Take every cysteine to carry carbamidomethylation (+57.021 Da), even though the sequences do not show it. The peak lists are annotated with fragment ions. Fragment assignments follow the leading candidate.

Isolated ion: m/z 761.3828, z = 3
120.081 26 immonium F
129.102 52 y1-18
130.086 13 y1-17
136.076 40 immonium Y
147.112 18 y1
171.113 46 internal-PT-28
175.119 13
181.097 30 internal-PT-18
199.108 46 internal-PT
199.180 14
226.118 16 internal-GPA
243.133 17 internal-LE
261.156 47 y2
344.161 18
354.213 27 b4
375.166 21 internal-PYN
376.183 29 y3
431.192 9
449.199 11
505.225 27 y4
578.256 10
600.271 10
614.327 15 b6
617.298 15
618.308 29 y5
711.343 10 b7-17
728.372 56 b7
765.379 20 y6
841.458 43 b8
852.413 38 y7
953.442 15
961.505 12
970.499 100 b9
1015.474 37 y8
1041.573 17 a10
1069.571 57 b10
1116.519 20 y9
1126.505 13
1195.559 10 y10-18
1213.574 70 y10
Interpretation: KGPAPYNLEVPTYSFLEDNK
P(correct): 99%
Runners-up: n/a
Mods: none
Theoretical neutral mass: 2281.1267 Da
Error: -0.0 ppm
Explained intensity: 87%
Bonds covered: 15 of 19
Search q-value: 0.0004
Measured neutral mass: 2281.127 Da

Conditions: The digestion used trypsin. The instrument was Q Exactive.